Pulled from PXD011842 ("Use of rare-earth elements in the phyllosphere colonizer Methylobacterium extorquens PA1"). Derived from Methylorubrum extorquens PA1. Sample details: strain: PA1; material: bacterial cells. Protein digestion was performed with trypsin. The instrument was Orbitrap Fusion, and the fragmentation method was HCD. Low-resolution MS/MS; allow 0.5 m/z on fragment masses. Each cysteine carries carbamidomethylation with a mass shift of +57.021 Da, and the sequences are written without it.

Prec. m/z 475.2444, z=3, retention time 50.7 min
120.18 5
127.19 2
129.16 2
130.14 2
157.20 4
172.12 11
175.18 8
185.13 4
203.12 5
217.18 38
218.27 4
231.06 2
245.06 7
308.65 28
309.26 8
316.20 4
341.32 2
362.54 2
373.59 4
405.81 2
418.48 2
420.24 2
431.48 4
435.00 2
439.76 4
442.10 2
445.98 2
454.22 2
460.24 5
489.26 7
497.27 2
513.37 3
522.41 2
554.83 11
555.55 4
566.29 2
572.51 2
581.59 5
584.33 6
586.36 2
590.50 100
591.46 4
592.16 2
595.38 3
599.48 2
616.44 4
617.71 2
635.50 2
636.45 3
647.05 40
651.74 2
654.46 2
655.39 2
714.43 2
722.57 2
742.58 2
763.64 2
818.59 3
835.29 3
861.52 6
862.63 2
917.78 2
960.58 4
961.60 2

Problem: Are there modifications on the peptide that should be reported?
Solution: The answer is no.

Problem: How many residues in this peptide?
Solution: Residues: 12.

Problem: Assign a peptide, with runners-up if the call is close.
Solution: MLAMVFDRPSTR
Probability correct: 99%

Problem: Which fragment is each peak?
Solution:
* 590.50 = y10²⁺
* 647.05 = y11²⁺
* 217.18 = a2
* 308.65 = y5²⁺
* 554.83 = y9²⁺
* 175.18 = y1
* 245.06 = b2
* 489.26 = y8²⁺
* 460.24 = y4
* 120.18 = imm F
* 439.76 = y7²⁺
* 316.20 = b3
* 157.20 = y1-H2O
* 714.43 = y6-NH3